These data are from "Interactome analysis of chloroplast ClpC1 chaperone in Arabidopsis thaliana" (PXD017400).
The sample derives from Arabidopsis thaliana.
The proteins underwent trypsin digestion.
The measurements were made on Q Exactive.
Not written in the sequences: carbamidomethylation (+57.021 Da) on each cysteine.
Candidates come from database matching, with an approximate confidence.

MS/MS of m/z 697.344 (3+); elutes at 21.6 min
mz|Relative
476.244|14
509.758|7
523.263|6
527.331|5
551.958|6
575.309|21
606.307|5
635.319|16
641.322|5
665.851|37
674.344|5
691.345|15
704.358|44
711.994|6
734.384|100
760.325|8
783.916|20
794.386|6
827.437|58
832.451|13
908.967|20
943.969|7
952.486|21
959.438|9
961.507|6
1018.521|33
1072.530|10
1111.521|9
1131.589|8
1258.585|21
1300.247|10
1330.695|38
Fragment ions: 476.244: y4, 575.309: y5, 704.358: y6, 832.451: y7, 961.507: y8, 1018.521: y9, 509.758: y9^2, 1131.589: y10, 1330.695: y13, 665.851: y13^2, 734.384: y14^2, 783.916: y15^2, 827.437: y16^2, 908.967: y17^2, 606.307: y17^3, 952.486: y18^2, 635.319: y18^3, 760.325: b7, 959.438: b10, 1258.585: b13, 943.969: y18-NH3^2, 1111.521: b12-H2O, 691.345: p-H2O^3
Interpretation: AN[Deamidated]SYSVHGAALGEKEVEATR
Match confidence: 95%
PTMs: deamidation on N2
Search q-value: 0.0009
Measured neutral mass: 2089.010 Da
Stretches of unproven order: A1-N2, G8-A10, E17-R20